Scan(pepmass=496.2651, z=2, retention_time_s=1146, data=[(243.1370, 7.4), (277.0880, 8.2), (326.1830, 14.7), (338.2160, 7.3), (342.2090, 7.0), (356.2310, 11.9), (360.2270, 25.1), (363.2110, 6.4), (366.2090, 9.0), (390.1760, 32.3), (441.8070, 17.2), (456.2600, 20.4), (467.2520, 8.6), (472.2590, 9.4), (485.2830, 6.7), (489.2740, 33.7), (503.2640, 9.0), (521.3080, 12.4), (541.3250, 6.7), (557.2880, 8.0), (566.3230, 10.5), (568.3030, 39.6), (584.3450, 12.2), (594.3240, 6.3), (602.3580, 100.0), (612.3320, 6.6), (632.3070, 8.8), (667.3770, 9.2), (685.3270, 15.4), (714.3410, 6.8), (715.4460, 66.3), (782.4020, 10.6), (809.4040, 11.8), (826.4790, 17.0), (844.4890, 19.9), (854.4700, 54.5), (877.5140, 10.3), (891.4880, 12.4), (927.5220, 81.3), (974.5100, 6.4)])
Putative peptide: M(ox)ELLEVNK - 99%
PTMs: oxidation on M1; Chemical formula: C42H74N10O15S; Monoisotopic mass: 990.5056 Da; Precursor error: +10.1 ppm; Explained intensity: 52%; Backbone bonds with an ion: 5 of 7; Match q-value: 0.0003; Measured neutral mass: 990.516 Da; Order not fixed by the main ion series: V6-K8
Labelled peaks:
internal-EL 243.1370
b2 277.0880
internal-LEV 342.2090
y3 360.2270
b3 390.1760
y4 489.2740
b4 503.2640
b5-CH4SO 568.3030
y5-H2O 584.3450
y5 602.3580
b5 632.3070
b6-CH4SO 667.3770
y6 715.4460
y7-H2O 826.4790
y7 844.4890

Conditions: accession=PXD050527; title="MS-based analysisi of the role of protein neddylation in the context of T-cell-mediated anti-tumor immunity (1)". The sample was obtained from Mus musculus. The sample: extract: SDS-PAGE lane, in-gel tryptic digest. Peptides were generated by digestion with trypsin. Instrument: timsTOF Pro.